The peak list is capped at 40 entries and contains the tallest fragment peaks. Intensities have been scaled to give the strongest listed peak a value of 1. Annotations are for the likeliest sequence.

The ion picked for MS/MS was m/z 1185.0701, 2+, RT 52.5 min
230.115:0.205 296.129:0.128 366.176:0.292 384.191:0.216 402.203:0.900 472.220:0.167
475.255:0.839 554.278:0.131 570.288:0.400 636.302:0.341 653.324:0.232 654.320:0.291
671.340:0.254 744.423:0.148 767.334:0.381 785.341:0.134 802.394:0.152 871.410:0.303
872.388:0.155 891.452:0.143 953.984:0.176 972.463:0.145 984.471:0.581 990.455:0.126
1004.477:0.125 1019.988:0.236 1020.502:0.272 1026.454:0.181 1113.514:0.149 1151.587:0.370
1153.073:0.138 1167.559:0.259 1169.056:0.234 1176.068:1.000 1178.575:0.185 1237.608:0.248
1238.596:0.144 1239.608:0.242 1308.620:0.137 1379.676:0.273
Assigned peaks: 230.115 -> b2 | 384.191 -> b4-H2O | 402.203 -> b4 | 475.255 -> y4 | 570.288 -> b6 | 653.324 -> b7-H2O | 654.320 -> b7-NH3 | 671.340 -> b7 | 744.423 -> y7 | 785.341 -> b8-NH3 | 871.410 -> b9-H2O | 872.388 -> b9-NH3 | 891.452 -> y8 | 972.463 -> b10-H2O | 984.471 -> y20 2+ | 990.455 -> b10 | 1019.988 -> y21 2+ | 1153.073 -> prec-CH4SO 2+ | 1176.068 -> prec-H2O 2+ | 1237.608 -> y12 | 1379.676 -> y14
Candidate: QTTAPATMSTAASGTTM[Oxidation]GLVEQAK
Certainty: strong
Precursor error: +0.3 ppm | Bonds covered: 10 of 23 | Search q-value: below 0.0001 | From protein: Calcium/calmodulin-dependent protein kinase type II subunit beta (CAMK2B, Q13554) | Residues: 319-342 | Protein's organism: Homo sapiens

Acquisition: Organism: Homo sapiens. The sample: material: cerebral cortex; clinical group: Alzheimer disease; extract: sarkosyl-insoluble fraction. Digestion was done with trypsin. Acquisition was done on timsTOF Pro.